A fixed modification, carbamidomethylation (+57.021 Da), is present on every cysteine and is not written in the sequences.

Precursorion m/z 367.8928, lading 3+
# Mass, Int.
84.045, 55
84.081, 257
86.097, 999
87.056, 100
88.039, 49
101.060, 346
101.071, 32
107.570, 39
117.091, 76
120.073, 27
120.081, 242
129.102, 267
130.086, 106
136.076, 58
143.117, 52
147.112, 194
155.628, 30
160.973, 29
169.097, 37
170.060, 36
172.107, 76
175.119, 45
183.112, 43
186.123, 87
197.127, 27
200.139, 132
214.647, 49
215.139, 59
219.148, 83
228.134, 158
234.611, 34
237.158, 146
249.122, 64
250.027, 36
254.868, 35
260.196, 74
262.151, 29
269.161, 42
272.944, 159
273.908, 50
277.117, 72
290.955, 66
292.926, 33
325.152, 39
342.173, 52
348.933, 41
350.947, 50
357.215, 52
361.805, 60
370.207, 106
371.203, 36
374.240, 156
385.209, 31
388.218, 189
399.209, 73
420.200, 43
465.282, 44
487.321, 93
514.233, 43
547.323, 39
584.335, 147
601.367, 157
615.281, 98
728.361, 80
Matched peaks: 84.081 = imm(K-NH3) | 86.097 = imm(L/I) | 87.056 = imm(N) | 129.102 = y1-H2O | 130.086 = y1-NH3 | 147.112 = y1 | 169.097 = b2-NH3 | 186.123 = b2 | 260.196 = y2 | 269.161 = b3-H2O | 342.173 = internal-NIN | 357.215 = y3-NH3 | 370.207 = b4-H2O | 374.240 = y3 | 388.218 = b4 | 487.321 = y4 | 584.335 = y5-NH3 | 601.367 = y5
Interpretation: GKTTLNINIK
How sure: secure, 99%
PTMs: none
Chemical formula: C48H88N14O15
Calculated mass: 1100.6554 Da
Error: +1.1 ppm
Bond coverage: 7 of 9
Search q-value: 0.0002
Species: Bacillus atrophaeus
Observed mass: 1100.657 Da

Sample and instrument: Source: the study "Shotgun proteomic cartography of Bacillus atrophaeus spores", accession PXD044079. Sample species: Bacillus atrophaeus ATCC 9372. Sample conditions: strain: ATCC 9372; material: spores; extract: SDS-PAGE single band, trypsin digest. The protease here was trypsin. Acquired on Q Exactive HF.